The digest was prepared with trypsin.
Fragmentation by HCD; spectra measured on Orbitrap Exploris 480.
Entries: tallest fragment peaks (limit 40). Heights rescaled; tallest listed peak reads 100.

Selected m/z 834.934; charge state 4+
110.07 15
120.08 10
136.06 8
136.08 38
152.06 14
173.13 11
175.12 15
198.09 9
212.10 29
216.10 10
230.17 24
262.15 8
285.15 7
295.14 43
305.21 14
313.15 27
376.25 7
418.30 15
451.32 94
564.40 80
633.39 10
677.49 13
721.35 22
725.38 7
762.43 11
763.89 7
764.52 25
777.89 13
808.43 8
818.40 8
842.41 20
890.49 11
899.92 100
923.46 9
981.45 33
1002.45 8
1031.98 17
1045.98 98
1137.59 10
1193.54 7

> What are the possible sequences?
[TMTpro]-AAYDREESTNLEDYEPNTVASLLK[TMTpro], probability 0.99

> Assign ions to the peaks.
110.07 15 ?
120.08 10 ?
136.06 8 ?
136.08 38 immonium Y
152.06 14 ?
173.13 11 ?
175.12 15 ?
198.09 9 int TN-H2O
212.10 29 int PN
216.10 10 int TN
230.17 24 ?
262.15 8 ?
285.15 7 ?
295.14 43 int PNT-H2O
305.21 14 intact tag
313.15 27 int PNT
376.25 7 b1
418.30 15 ?
451.32 94 y1
564.40 80 y2
633.39 10 ?
677.49 13 y3
721.35 22 b10++
725.38 7 b4
762.43 11 ?
763.89 7 ?
764.52 25 y4
777.89 13 b11++
808.43 8 ?
818.40 8 ?
842.41 20 b12++
890.49 11 ?
899.92 100 b13++
923.46 9 ?
981.45 33 b14++
1002.45 8 ?
1031.98 17 ?
1045.98 98 b15++
1137.59 10 ?
1193.54 7 b18-NH3++